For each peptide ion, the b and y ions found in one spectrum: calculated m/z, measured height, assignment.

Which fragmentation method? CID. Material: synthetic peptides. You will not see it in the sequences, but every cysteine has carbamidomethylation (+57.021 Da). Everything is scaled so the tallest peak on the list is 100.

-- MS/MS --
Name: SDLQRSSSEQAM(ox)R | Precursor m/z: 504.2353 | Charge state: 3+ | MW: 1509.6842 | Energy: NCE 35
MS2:
175.119 [8.0] "y1"
203.066 [15.0] "b2"
261.129 [5.0] "y4^2"
300.659 [4.0] "b5^2"
316.150 [14.0] "b3"
322.154 [11.0] "y2"
325.650 [4.0] "y5^2"
344.175 [4.0] "b6^2"
369.166 [19.0] "y6^2"
387.691 [11.0] "b7^2"
393.191 [38.0] "y3"
412.682 [7.0] "y7^2"
431.207 [15.0] "b8^2"
444.209 [5.0] "b4"
456.198 [4.0] "y8^2"
495.728 [7.0] "b9^2"
521.250 [49.0] "y4"
534.249 [32.0] "y9^2"
559.757 [21.0] "b10^2"
595.276 [14.0] "b11^2"
598.278 [64.0] "y10^2"
600.310 [7.0] "b5"
650.293 [17.0] "y5"
654.820 [100.0] "y11^2"
668.794 [10.0] "b12^2"
687.342 [5.0] "b6"
712.333 [11.0] "y12^2"
737.325 [22.0] "y6"
774.374 [14.0] "b7"
824.357 [3.0] "y7"
861.406 [6.0] "b8"
911.389 [2.0] "y8"
990.449 [4.0] "b9"

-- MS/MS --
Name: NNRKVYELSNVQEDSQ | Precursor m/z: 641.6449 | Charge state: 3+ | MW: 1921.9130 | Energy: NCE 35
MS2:
234.108 [5.0] "y2"
306.682 [1.0] "b5^2"
349.135 [3.0] "y3"
388.214 [2.0] "b6^2"
452.735 [7.0] "b7^2"
478.178 [7.0] "y4"
509.277 [22.0] "b8^2"
513.289 [1.0] "b4"
552.793 [13.0] "b9^2"
606.237 [18.0] "y5"
609.815 [17.0] "b10^2"
612.358 [4.0] "b5"
659.349 [61.0] "b11^2"
705.305 [3.0] "y6"
723.378 [76.0] "b12^2"
787.900 [52.0] "b13^2"
819.348 [3.0] "y7"
845.413 [57.0] "b14^2"
888.929 [100.0] "b15^2"
904.464 [1.0] "b7"
906.380 [6.0] "y8"
1019.464 [1.0] "y9"

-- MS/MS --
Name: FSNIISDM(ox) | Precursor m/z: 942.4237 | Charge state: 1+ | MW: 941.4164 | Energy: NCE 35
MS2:
281.080 [3.0] "y2"
349.151 [9.0] "b3"
368.112 [11.0] "y3"
462.235 [48.0] "b4"
481.196 [44.0] "y4"
575.319 [100.0] "b5"
594.280 [10.0] "y5"
662.351 [21.0] "b6"
708.323 [9.0] "y6"
777.378 [52.0] "b7"
795.355 [1.0] "y7"

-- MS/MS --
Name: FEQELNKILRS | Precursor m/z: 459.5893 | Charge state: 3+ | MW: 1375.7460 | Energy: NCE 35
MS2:
244.663 [2.0] "y4^2"
262.151 [2.0] "y2"
277.118 [25.0] "b2"
308.711 [2.0] "y5^2"
365.732 [4.0] "y6^2"
375.235 [15.0] "y3"
405.177 [3.0] "b3"
422.274 [10.0] "y7^2"
445.224 [4.0] "b7^2"
486.795 [13.0] "y8^2"
488.319 [12.0] "y4"
534.219 [5.0] "b4"
550.825 [100.0] "y9^2"
615.346 [46.0] "y10^2"
616.414 [5.0] "y5"
647.304 [2.0] "b5"
761.346 [1.0] "b6"
889.441 [1.0] "b7"

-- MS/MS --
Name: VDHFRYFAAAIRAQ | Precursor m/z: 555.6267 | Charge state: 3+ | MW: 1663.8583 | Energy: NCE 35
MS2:
215.103 [2.9] "b2"
244.153 [5.7] "y4^2"
279.672 [2.9] "y5^2"
315.190 [5.7] "y6^2"
328.169 [8.6] "b5^2"
350.709 [2.9] "y7^2"
352.162 [14.3] "b3"
374.215 [17.1] "y3"
409.701 [17.1] "b6^2"
424.243 [5.7] "y8^2"
483.235 [80.0] "b7^2"
487.299 [60.0] "y4"
499.230 [100.0] "b4"
505.775 [22.9] "y9^2"
518.754 [80.0] "b8^2"
558.336 [2.9] "y5"
583.825 [17.1] "y10^2"
589.791 [51.4] "b10^2"
629.373 [68.5] "y6"
646.333 [8.6] "b11^2"
655.331 [11.4] "b5"
657.359 [85.7] "y11^2"
700.410 [48.6] "y7"
724.383 [11.4] "b12^2"
725.889 [42.9] "y12^2"
759.902 [34.3] "b13^2"
783.402 [25.7] "y13^2"
818.394 [5.7] "b6"
847.478 [2.9] "y8"
965.463 [14.3] "b7"
1036.500 [5.7] "b8"

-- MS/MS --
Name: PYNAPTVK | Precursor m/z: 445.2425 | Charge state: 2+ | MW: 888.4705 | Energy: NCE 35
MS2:
147.113 [4.0] "y1"
246.181 [2.0] "y2"
261.123 [24.0] "b2"
347.229 [3.0] "y3"
375.166 [14.0] "b3"
396.716 [2.0] "y7^2"
515.319 [16.0] "y5"
629.362 [100.0] "y6"
644.304 [2.0] "b6"
743.372 [3.0] "b7"
792.425 [21.0] "y7"

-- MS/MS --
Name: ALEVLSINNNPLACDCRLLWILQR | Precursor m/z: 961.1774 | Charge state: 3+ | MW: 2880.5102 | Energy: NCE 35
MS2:
314.171 [3.0] "b3"
358.216 [2.0] "y5^2"
413.239 [6.0] "b4"
414.758 [2.0] "y6^2"
416.262 [3.0] "y3"
471.300 [4.0] "y7^2"
526.324 [9.0] "b5"
529.346 [8.0] "y4"
549.351 [2.0] "y8^2"
613.356 [6.0] "b6"
629.366 [2.0] "y9^2"
686.880 [7.0] "y10^2"
715.425 [18.0] "y5"
726.440 [5.0] "b7"
766.895 [12.0] "y11^2"
802.413 [21.0] "y12^2"
828.509 [7.0] "y6"
840.483 [7.0] "b8"
858.955 [9.0] "y13^2"
907.482 [34.0] "y14^2"
941.593 [59.0] "y7"
964.503 [3.0] "y15^2"
970.969 [3.0] "b17^2"
1021.525 [36.0] "y16^2"
1027.511 [9.0] "b18^2"
1068.568 [5.0] "b10"
1078.546 [86.0] "y17^2"
1084.054 [23.0] "b19^2"
1097.694 [5.0] "y8"
1135.088 [49.0] "y18^2"
1165.621 [11.0] "b11"
1177.093 [26.0] "b20^2"
1178.604 [100.0] "y19^2"
1233.635 [8.0] "b21^2"
1235.146 [27.0] "y20^2"
1257.725 [4.0] "y9"
1278.705 [4.0] "b12"
1284.681 [16.0] "y21^2"
1290.177 [5.0] "b22^2"
1349.742 [6.0] "b13"
1354.207 [11.0] "b23^2"
1532.782 [1.0] "y11"

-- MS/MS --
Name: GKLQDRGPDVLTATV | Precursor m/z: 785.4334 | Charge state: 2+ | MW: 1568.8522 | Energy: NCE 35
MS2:
391.219 [2.0] "y4"
427.266 [1.0] "b4"
484.251 [2.0] "b9^2"
504.303 [4.0] "y5"
533.786 [6.0] "b10^2"
542.293 [11.0] "b5"
572.304 [1.0] "y11^2"
590.328 [26.0] "b11^2"
603.371 [6.0] "y6"
636.333 [1.0] "y12^2"
640.852 [42.0] "b12^2"
676.370 [100.0] "b13^2"
692.875 [1.0] "y13^2"
698.394 [7.0] "b6"
718.398 [49.0] "y7"
726.894 [99.0] "b14^2"
755.416 [4.0] "b7"
756.923 [1.0] "y14^2"
872.472 [1.0] "y9"
967.496 [30.0] "b9"
1028.573 [15.0] "y10"
1066.564 [25.0] "b10"
1143.600 [4.0] "y11"
1179.648 [23.0] "b11"
1271.659 [3.0] "y12"
1280.696 [2.0] "b12"
1351.733 [3.0] "b13"
1384.743 [3.0] "y13"

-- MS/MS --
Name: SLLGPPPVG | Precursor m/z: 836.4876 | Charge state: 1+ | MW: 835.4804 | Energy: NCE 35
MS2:
272.160 [6.0] "y3"
369.213 [46.0] "y4"
466.266 [100.0] "y5"
468.282 [2.0] "b5"
523.287 [60.0] "y6"
565.334 [4.0] "b6"
636.372 [27.0] "y7"
662.387 [1.0] "b7"
761.456 [59.0] "b8"

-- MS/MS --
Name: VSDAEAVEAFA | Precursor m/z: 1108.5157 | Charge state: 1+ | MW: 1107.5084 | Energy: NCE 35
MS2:
502.214 [1.0] "b5"
573.251 [5.0] "b6"
672.320 [8.0] "b7"
801.362 [12.0] "b8"
872.400 [44.0] "b9"
1019.468 [100.0] "b10"

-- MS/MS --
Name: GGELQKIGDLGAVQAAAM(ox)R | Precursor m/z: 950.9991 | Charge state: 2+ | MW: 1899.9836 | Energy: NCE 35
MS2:
357.177 [12.0] "b4"
464.229 [8.0] "y4"
485.235 [16.0] "b5"
535.266 [8.0] "y5"
613.330 [12.0] "b6"
663.324 [20.0] "y6"
708.885 [32.0] "y14^2"
726.414 [76.0] "b7"
762.393 [16.0] "y7"
772.914 [4.0] "y15^2"
783.436 [12.0] "b8"
829.456 [20.0] "y16^2"
833.430 [12.0] "y8"
890.451 [40.0] "y9"
898.463 [80.0] "b9"
922.488 [4.0] "y18^2"
1003.535 [76.0] "y10"
1011.547 [24.0] "b10"
1068.568 [8.0] "b11"
1118.562 [16.0] "y11"
1139.605 [12.0] "b12"
1175.584 [100.0] "y12"
1238.674 [16.0] "b13"
1288.668 [60.0] "y13"
1366.733 [8.0] "b14"
1416.763 [12.0] "y14"
1437.770 [8.0] "b15"
1508.807 [4.0] "b16"

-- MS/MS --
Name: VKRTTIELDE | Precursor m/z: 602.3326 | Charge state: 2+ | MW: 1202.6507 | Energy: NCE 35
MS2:
228.171 [1.0] "b2"
263.087 [8.0] "y2"
350.229 [1.0] "b6^2"
376.171 [4.0] "y3"
384.272 [3.0] "b3"
414.751 [7.0] "b7^2"
471.293 [18.0] "b8^2"
485.319 [24.0] "b4"
488.751 [2.0] "y8^2"
505.214 [3.0] "y4"
528.806 [100.0] "b9^2"
552.798 [4.0] "y9^2"
586.367 [5.0] "b5"
618.298 [1.0] "y5"
699.451 [18.0] "b6"
828.494 [21.0] "b7"
941.578 [15.0] "b8"
976.495 [4.0] "y8"
1056.605 [3.0] "b9"